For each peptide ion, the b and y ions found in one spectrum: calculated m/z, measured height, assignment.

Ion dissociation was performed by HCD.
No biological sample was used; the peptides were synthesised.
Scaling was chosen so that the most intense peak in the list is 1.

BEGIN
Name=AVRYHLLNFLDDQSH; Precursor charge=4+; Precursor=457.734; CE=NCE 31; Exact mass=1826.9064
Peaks
156.0768  0.35 y1
171.1128  0.01 b2
243.1088  0.17 y2
243.6008  0.01 y4^2
301.1143  0.01 y5^2
314.1717  0.09 b5^2
323.1873  0.01 b8^3
327.2139  0.02 b3
357.6563  0.01 y6^2
370.7137  0.22 b6^2
371.1674  0.04 y3
372.2101  0.01 b9^3
427.2558  0.22 b7^2
484.2773  1.00 b8^2
486.1943  0.11 y4
490.2773  0.01 b4
557.8115  0.31 b9^2
601.2213  0.40 y5
614.3535  0.01 b10^2
627.3362  0.16 b5
671.8669  0.01 b11^2
714.3053  0.01 y6
740.4202  0.08 b6
853.5043  0.03 b7
967.5472  0.05 b8
END

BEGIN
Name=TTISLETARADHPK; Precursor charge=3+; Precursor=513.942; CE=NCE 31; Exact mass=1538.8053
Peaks
147.1128  0.16 y1
191.1159  0.03 y3^2
203.1026  0.17 b2
244.1656  0.38 y2
381.2245  0.07 y3
448.2408  0.05 y8^2
487.2693  0.03 b9^2
512.7621  0.10 y9^2
567.2885  0.03 y5
569.3042  0.18 y10^2
580.3013  0.05 b11^2
612.8202  0.96 y11^2
669.3622  1.00 y12^2
697.3572  0.04 b13^2
719.8860  0.11 y13^2
END

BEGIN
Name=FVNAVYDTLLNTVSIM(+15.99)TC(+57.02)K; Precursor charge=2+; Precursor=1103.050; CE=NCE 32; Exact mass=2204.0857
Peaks
147.1128  0.01 y1
247.1441  0.21 b2
307.1435  0.12 y2
361.1870  0.62 b3
408.1911  0.21 y3
432.2242  1.00 b4
531.2925  0.28 b5
555.2265  0.43 y4
668.3106  0.16 y5
694.3559  0.06 b6
755.3427  0.62 y6
809.3828  0.04 b7
854.4110  0.15 y7
910.4305  0.05 b8
955.4587  0.22 y8
1023.5146  0.06 b9
1069.5016  0.39 y9
1136.5986  0.05 b10
1182.5857  0.41 y10
1295.6698  0.11 y11
1396.7174  0.11 y12
1511.7444  0.14 y13
1674.8077  0.16 y14
END

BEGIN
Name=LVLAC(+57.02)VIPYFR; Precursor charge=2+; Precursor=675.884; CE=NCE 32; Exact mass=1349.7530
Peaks
175.1190  0.07 y1
213.1598  0.77 b2
322.1874  0.03 y2
326.2438  0.26 b3
348.1974  0.01 y5^2
397.2809  0.07 b4
477.7469  0.06 y7^2
485.2507  0.03 y3
513.2655  0.01 y8^2
557.3116  0.08 b5
569.8075  0.01 y9^2
582.3035  1.00 y4
656.3800  0.04 b6
695.3875  0.50 y5
769.4641  0.01 b7
794.4559  0.38 y6
954.4866  0.66 y7
1025.5237  0.66 y8
1138.6078  0.43 y9
1237.6761  0.01 y10
END

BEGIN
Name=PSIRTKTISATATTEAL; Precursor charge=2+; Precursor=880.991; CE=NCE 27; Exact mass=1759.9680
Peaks
203.1390  0.07 y2
433.2293  0.09 y4
614.3564  0.13 b12^2
664.8802  0.25 b13^2
683.4199  0.08 b6
715.4041  0.28 b14^2
779.9254  0.94 b15^2
815.4440  1.00 b16^2
897.5516  0.21 b8
1055.6207  0.18 b10
1227.7056  0.25 b12
1328.7533  0.15 b13
END

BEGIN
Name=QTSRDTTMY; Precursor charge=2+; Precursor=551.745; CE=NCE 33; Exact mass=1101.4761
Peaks
182.0812  1.00 y1
230.1135  0.03 b2
313.1216  0.24 y2
395.6881  0.05 b7^2
461.2084  0.13 b8^2
473.2467  0.05 b4
588.2736  0.06 b5
689.3213  0.09 b6
790.3690  0.64 b7
873.3771  0.32 y7
921.4095  0.41 b8
974.4247  0.14 y8
END